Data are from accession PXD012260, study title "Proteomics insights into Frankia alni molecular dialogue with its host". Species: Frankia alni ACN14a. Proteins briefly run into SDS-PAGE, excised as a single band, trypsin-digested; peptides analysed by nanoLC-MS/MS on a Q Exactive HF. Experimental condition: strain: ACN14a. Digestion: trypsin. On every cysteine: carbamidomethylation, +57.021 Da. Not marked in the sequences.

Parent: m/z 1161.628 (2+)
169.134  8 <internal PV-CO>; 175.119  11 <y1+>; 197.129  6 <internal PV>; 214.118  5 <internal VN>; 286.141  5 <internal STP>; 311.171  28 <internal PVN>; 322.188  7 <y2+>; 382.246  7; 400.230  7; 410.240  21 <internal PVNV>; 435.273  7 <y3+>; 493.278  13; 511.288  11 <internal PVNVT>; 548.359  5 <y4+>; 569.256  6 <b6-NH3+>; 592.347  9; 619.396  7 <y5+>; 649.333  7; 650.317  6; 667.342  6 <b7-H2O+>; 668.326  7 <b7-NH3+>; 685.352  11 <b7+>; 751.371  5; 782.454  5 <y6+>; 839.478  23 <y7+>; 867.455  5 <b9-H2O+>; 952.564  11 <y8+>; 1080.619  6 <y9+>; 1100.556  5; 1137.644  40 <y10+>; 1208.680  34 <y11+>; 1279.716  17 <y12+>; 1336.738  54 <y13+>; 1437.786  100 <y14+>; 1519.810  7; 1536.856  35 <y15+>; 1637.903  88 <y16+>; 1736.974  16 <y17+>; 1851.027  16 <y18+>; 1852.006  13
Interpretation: SSTPVNVTVTGAAGQIGYALLFR
How sure: 99%
PTMs: none; Formula: C104H168N28O32; Monoisotopic mass: 2321.2379 Da; Intensity explained: 88%; Backbone bonds with an ion: 18 of 22; Protein match: Malate dehydrogenase (mdh, Q0RE66); Measured neutral mass: 2321.241 Da